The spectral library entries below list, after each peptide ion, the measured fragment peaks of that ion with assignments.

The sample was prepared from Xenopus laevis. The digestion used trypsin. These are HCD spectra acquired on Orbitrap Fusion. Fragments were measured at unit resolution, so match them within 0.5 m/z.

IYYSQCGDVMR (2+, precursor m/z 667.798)
    mz 129.08 intensity 31
    mz 130.03 intensity 15
    mz 136.08 intensity 100 <imm Y>
    mz 158.99 intensity 10
    mz 173.05 intensity 20
    mz 175.14 intensity 16 <y1>
    mz 201.12 intensity 14
    mz 244.12 intensity 12
    mz 249.13 intensity 90 <a2>
    mz 250.15 intensity 14
    mz 277.06 intensity 36 <b2>
    mz 299.10 intensity 16
    mz 340.96 intensity 11
    mz 354.95 intensity 12
    mz 356.17 intensity 9
    mz 358.92 intensity 27
    mz 360.08 intensity 9
    mz 368.28 intensity 10
    mz 405.22 intensity 19 <y3>
    mz 415.16 intensity 6
    mz 428.91 intensity 6
    mz 440.20 intensity 9 <b3>
    mz 452.45 intensity 6
    mz 492.42 intensity 7
    mz 500.69 intensity 7
    mz 512.08 intensity 8
    mz 527.27 intensity 8 <b4>
    mz 554.32 intensity 12
    mz 572.09 intensity 6
    mz 577.18 intensity 14 <y5>
    mz 631.35 intensity 10
    mz 656.76 intensity 10
    mz 680.26 intensity 26 <y6>
    mz 681.20 intensity 14 <y6+i>
    mz 714.32 intensity 8
    mz 751.83 intensity 11
    mz 755.99 intensity 17
    mz 757.21 intensity 15
    mz 791.24 intensity 10 <y7-NH3>
    mz 798.78 intensity 17
    mz 808.36 intensity 23 <y7>
    mz 809.27 intensity 10 <y7+i>
    mz 821.51 intensity 11
    mz 830.60 intensity 11
    mz 895.26 intensity 92 <y8>
    mz 896.30 intensity 32 <y8+i>
    mz 908.43 intensity 5
    mz 943.46 intensity 8
    mz 944.60 intensity 6
    mz 960.32 intensity 5
    mz 968.52 intensity 6
    mz 990.29 intensity 7
    mz 1018.04 intensity 9
    mz 1041.51 intensity 8
    mz 1058.35 intensity 96 <y9>
    mz 1059.38 intensity 66 <y9+i>
    mz 1060.41 intensity 8
    mz 1089.40 intensity 7
    mz 1103.20 intensity 4
    mz 1152.49 intensity 5
    mz 1187.39 intensity 4
    mz 1205.47 intensity 5
    mz 1221.46 intensity 17 <y10>
    mz 1222.49 intensity 16 <y10+i>
Chance of being right: 0.99

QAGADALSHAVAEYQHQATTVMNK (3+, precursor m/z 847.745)
    mz 129.06 intensity 37 <y1-H2O or b3^2>
    mz 130.06 intensity 13
    mz 147.06 intensity 23 <y1>
    mz 155.03 intensity 11
    mz 172.20 intensity 14
    mz 185.17 intensity 15
    mz 200.12 intensity 12 <b2>
    mz 213.15 intensity 12
    mz 226.15 intensity 13
    mz 244.10 intensity 19 <y2-NH3>
    mz 261.06 intensity 23 <y2>
    mz 284.19 intensity 10
    mz 341.32 intensity 9
    mz 364.21 intensity 21
    mz 365.23 intensity 9
    mz 392.15 intensity 25 <y3>
    mz 393.23 intensity 8 <y3+i>
    mz 412.11 intensity 12
    mz 426.12 intensity 13 <b5-NH3 or b9^2>
    mz 452.76 intensity 15
    mz 469.31 intensity 9
    mz 493.21 intensity 15
    mz 497.26 intensity 16 <b6-NH3>
    mz 515.42 intensity 19 <y9^2>
    mz 586.36 intensity 8
    mz 592.40 intensity 11 <y5>
    mz 610.42 intensity 9
    mz 628.24 intensity 9
    mz 660.86 intensity 10 <y11^2>
    mz 683.30 intensity 8
    mz 734.64 intensity 30
    mz 735.37 intensity 46
    mz 736.42 intensity 12
    mz 757.29 intensity 12 <b15^2>
    mz 764.38 intensity 14 <y7>
    mz 781.77 intensity 12
    mz 834.11 intensity 42
    mz 836.39 intensity 25
    mz 842.30 intensity 100
    mz 916.73 intensity 12
    mz 957.71 intensity 12
    mz 958.60 intensity 32
    mz 975.48 intensity 13 <b19^2>
    mz 998.42 intensity 15
    mz 999.55 intensity 18
    mz 1008.62 intensity 15
    mz 1029.55 intensity 12 <y9>
    mz 1030.50 intensity 17
    mz 1050.42 intensity 17 <y19^2>
    mz 1058.28 intensity 20
    mz 1087.41 intensity 18
    mz 1103.49 intensity 12
    mz 1108.06 intensity 13
    mz 1127.58 intensity 13
    mz 1128.53 intensity 12
    mz 1162.57 intensity 10
    mz 1172.16 intensity 29
    mz 1202.59 intensity 20
    mz 1203.55 intensity 18
    mz 1204.50 intensity 9
    mz 1207.51 intensity 16 <y23^2>
    mz 1320.76 intensity 13 <y11>
    mz 1331.60 intensity 11
    mz 1332.70 intensity 8
Chance of being right: 0.99

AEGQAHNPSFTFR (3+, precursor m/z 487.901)
    mz 129.08 intensity 37
    mz 136.05 intensity 30
    mz 147.02 intensity 22
    mz 155.03 intensity 22
    mz 173.07 intensity 86 <a2>
    mz 175.04 intensity 25 <y1>
    mz 201.12 intensity 47 <b2>
    mz 209.11 intensity 15
    mz 215.11 intensity 8
    mz 217.15 intensity 12
    mz 252.07 intensity 16
    mz 260.14 intensity 14
    mz 323.15 intensity 10
    mz 324.29 intensity 12
    mz 356.62 intensity 11
    mz 366.12 intensity 11
    mz 377.49 intensity 10 <y6^2>
    mz 394.23 intensity 13 <b8-H2O^2>
    mz 402.23 intensity 11 <y10^3>
    mz 423.27 intensity 12 <y3>
    mz 463.10 intensity 10
    mz 478.55 intensity 9
    mz 503.36 intensity 17 <y8^2>
    mz 508.25 intensity 20
    mz 538.82 intensity 14 <y9^2>
    mz 541.25 intensity 12
    mz 570.26 intensity 29 <y4>
    mz 571.33 intensity 10 <y4+i>
    mz 622.52 intensity 11
    mz 631.48 intensity 36 <y11^2>
    mz 657.20 intensity 13 <y5>
    mz 686.91 intensity 13 <y12-H2O^2>
    mz 695.91 intensity 11 <y12^2>
    mz 699.15 intensity 14
    mz 712.34 intensity 10
    mz 714.27 intensity 9
    mz 747.38 intensity 7
    mz 754.36 intensity 100 <y6>
    mz 755.37 intensity 57 <y6+i>
    mz 756.34 intensity 8
    mz 827.43 intensity 4
    mz 851.32 intensity 6 <y7-NH3>
    mz 862.27 intensity 5
    mz 868.38 intensity 46 <y7>
    mz 869.38 intensity 28 <y7+i>
    mz 870.48 intensity 5
    mz 905.54 intensity 2
    mz 922.27 intensity 2
    mz 930.57 intensity 2
    mz 948.51 intensity 1
    mz 968.35 intensity 2
    mz 988.54 intensity 3 <y8-NH3>
    mz 1005.44 intensity 14 <y8>
    mz 1006.38 intensity 9 <y8+i>
    mz 1007.25 intensity 2
    mz 1076.57 intensity 5 <y9>
    mz 1077.50 intensity 7
    mz 1087.43 intensity 2
    mz 1214.19 intensity 2
Chance of being right: 0.99

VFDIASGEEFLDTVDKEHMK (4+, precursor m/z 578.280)
    mz 120.24 intensity 33 <imm F>
    mz 129.03 intensity 69 <y1-H2O>
    mz 130.07 intensity 41
    mz 147.20 intensity 48 <y1>
    mz 187.16 intensity 43
    mz 191.09 intensity 29
    mz 201.08 intensity 56
    mz 219.11 intensity 100 <a2>
    mz 229.15 intensity 46
    mz 233.22 intensity 37
    mz 246.11 intensity 38
    mz 247.09 intensity 62 <b2>
    mz 342.30 intensity 33
    mz 355.09 intensity 35
    mz 362.12 intensity 65 <b3>
    mz 369.13 intensity 33
    mz 390.22 intensity 27
    mz 398.91 intensity 38
    mz 447.20 intensity 25 <a4>
    mz 457.02 intensity 23
    mz 488.32 intensity 25
    mz 490.15 intensity 42
    mz 494.30 intensity 36 <y8^2>
    mz 499.28 intensity 22
    mz 551.95 intensity 29 <y9^2>
    mz 574.33 intensity 27
    mz 589.33 intensity 22 <y15^3>
    mz 603.08 intensity 33
    mz 608.45 intensity 52 <y10^2>
    mz 615.04 intensity 29
    mz 672.29 intensity 33 <y5>
    mz 681.95 intensity 64 <y11^2>
    mz 682.95 intensity 30
    mz 702.36 intensity 41
    mz 709.38 intensity 48
    mz 710.43 intensity 38
    mz 746.51 intensity 50 <y12^2>
    mz 787.30 intensity 33 <y6>
    mz 796.49 intensity 59
    mz 801.44 intensity 22 <b8-H2O>
    mz 824.48 intensity 18
    mz 839.43 intensity 26 <y14^2>
    mz 845.71 intensity 19
    mz 886.51 intensity 19 <y7>
    mz 896.57 intensity 26
    mz 909.77 intensity 40
    mz 918.61 intensity 25 <y16^2>
    mz 930.38 intensity 20 <b9-H2O>
    mz 937.60 intensity 16
    mz 987.47 intensity 22 <y8>
    mz 988.50 intensity 13 <y8+i>
    mz 1005.34 intensity 8
    mz 1009.57 intensity 19
    mz 1010.62 intensity 8
    mz 1031.60 intensity 8
    mz 1085.46 intensity 12 <y9-NH3>
    mz 1086.48 intensity 10 <y9-NH3+i>
    mz 1102.56 intensity 30 <y9>
    mz 1103.43 intensity 19 <y9+i>
    mz 1104.40 intensity 9
    mz 1215.60 intensity 18 <y10>
    mz 1216.55 intensity 11 <y10+i>
    mz 1217.68 intensity 8
    mz 1362.69 intensity 10 <y11>
Chance of being right: 0.99

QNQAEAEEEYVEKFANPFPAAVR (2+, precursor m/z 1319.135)
    mz 129.13 intensity 5
    mz 175.14 intensity 8 <y1>
    mz 243.20 intensity 5
    mz 313.32 intensity 7
    mz 314.11 intensity 5
    mz 354.14 intensity 9 <b3-NH3>
    mz 355.04 intensity 6
    mz 425.05 intensity 6 <b4-NH3>
    mz 442.04 intensity 5 <b4>
    mz 469.10 intensity 5
    mz 484.35 intensity 5
    mz 486.14 intensity 5
    mz 513.18 intensity 19 <y5>
    mz 514.33 intensity 9 <y5+i>
    mz 554.16 intensity 14 <b5-NH3>
    mz 632.28 intensity 6
    mz 650.22 intensity 5
    mz 666.49 intensity 7
    mz 674.72 intensity 5
    mz 733.26 intensity 4
    mz 754.34 intensity 8 <b7-NH3>
    mz 757.31 intensity 21 <y7>
    mz 758.35 intensity 12 <y7+i>
    mz 764.70 intensity 6
    mz 801.11 intensity 6
    mz 848.87 intensity 6
    mz 853.93 intensity 11
    mz 856.55 intensity 6
    mz 871.41 intensity 20 <y8>
    mz 883.44 intensity 5
    mz 900.84 intensity 5
    mz 940.36 intensity 6
    mz 942.52 intensity 11 <y9>
    mz 943.49 intensity 9
    mz 979.80 intensity 6
    mz 984.51 intensity 11
    mz 1012.29 intensity 5 <b9-NH3>
    mz 1013.44 intensity 6
    mz 1029.33 intensity 6 <b9>
    mz 1033.89 intensity 6 <y18^2>
    mz 1089.56 intensity 8 <y10>
    mz 1090.52 intensity 12
    mz 1111.46 intensity 6 <b19^2>
    mz 1135.67 intensity 5
    mz 1146.33 intensity 5
    mz 1150.28 intensity 5
    mz 1177.45 intensity 8
    mz 1201.61 intensity 8
    mz 1217.83 intensity 8
    mz 1218.75 intensity 9
    mz 1219.57 intensity 6
    mz 1261.67 intensity 6
    mz 1298.87 intensity 5
    mz 1302.40 intensity 14
    mz 1310.72 intensity 100
    mz 1311.47 intensity 43
    mz 1346.64 intensity 15 <y12>
    mz 1445.73 intensity 16 <y13>
    mz 1446.74 intensity 12 <y13+i>
    mz 1461.00 intensity 6
    mz 1505.83 intensity 5
    mz 1549.67 intensity 5
    mz 1608.79 intensity 10 <y14>
    mz 1610.96 intensity 7
Chance of being right: 0.99